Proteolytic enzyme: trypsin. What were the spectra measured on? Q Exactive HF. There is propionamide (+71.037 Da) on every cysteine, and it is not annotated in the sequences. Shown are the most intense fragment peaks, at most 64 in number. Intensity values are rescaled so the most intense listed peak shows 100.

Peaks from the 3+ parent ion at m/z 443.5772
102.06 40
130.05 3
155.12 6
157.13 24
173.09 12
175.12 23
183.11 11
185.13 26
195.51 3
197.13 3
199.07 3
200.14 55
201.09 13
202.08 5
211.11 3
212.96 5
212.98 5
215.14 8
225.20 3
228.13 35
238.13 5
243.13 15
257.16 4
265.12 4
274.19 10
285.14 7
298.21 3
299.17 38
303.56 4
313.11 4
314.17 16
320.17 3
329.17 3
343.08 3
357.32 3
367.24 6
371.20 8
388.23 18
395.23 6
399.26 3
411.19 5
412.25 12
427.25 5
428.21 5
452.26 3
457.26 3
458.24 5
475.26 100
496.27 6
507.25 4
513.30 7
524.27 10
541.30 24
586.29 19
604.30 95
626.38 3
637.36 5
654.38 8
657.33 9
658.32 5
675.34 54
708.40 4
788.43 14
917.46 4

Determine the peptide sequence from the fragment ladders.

The uncharged mass of the precursor at m/z 443.5772 (3+) is 1327.710 Da.

y series, C-terminal end first, starting from the mass of water plus a proton (19.018):
y1 175.12: +156.10 = R
y2 274.19: +99.07 = V
y3 388.23: +114.04 = N
y4 475.26: +87.03 = S
y5 604.30: +129.04 = E
y6 675.34: +71.04 = A
y7 788.43: +113.09 = L/I
y8 917.46: +129.03 = E
The whole peptide (MH+) lies 411.26 above the last y ion, matching residues left unassigned

b series, N-terminal residue first, counted from a proton (1.007):
b2 228.13: +227.12 = a gap (could be A + R, or L/I + N, or Q + V, in either order)
b3 299.17: +71.04 = A
b4 412.25: +113.08 = L/I
b5 541.30: +129.05 = E
b6 654.38: +113.08 = L/I

Sequence with mass gaps: [gap 227.12]ALELAESNVR. L = Leu or Ile.

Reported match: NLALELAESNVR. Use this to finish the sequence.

227.12 = NL (calculated 227.127)
The whole peptide comes to 1327.710 Da, against 1327.710 measured.

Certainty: very high
Interpreted peaks: 102.06 imm E | 157.13 internal-LA-CO | 173.09 internal-AE-CO | 175.12 y1 | 185.13 internal-LA | 200.14 a2 | 201.09 internal-AE | 202.08 internal-SN | 211.11 b2-NH3 | 215.14 internal-LE-CO | 228.13 b2 | 238.13 y4 2+ | 243.13 internal-LE | 257.16 y2-NH3 | 274.19 y2 | 298.21 internal-LAL | 299.17 b3 | 314.17 internal-ALE | 329.17 y6-H2O 2+ | 371.20 y3-NH3 | 388.23 y3 | 395.23 b4-NH3 | 412.25 b4 | 427.25 internal-LALE | 458.24 y4-NH3 | 475.26 y4 | 513.30 a5 | 524.27 b5-NH3 | 541.30 b5 | 586.29 y5-H2O | 604.30 y5 | 637.36 b6-NH3 | 654.38 b6 | 657.33 y6-H2O | 658.32 y6-NH3 | 675.34 y6 | 708.40 b7-NH3 | 788.43 y7 | 917.46 y8